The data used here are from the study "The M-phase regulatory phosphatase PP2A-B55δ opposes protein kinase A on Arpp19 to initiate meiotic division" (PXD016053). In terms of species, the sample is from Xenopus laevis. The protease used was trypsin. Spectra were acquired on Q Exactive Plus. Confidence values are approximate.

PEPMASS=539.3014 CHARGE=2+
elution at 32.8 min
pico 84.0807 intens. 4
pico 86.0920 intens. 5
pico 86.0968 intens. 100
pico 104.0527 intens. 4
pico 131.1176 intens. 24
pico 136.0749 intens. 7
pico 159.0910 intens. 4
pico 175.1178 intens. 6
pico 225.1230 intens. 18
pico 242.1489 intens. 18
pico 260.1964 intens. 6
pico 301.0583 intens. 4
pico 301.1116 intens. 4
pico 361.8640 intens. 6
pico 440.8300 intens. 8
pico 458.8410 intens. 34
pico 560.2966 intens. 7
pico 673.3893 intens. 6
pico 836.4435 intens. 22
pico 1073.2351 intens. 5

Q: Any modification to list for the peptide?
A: The answer is no.

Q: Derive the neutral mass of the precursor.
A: The calculation (m/z − 1.00728) × 2 returns 1076.588 Da.

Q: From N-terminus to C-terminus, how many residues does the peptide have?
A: It contains 9 residues.

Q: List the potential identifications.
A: LQYINGEIK (near certain, 99%)

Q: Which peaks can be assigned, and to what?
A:
86.0968,imm(L/I)
836.4435,y7
242.1489,b2
225.1230,b2-NH3
560.2966,y5
136.0749,imm(Y)
673.3893,y6
260.1964,y2
301.1116,internal NGE
84.0807,imm(K-NH3)

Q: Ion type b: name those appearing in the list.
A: b2.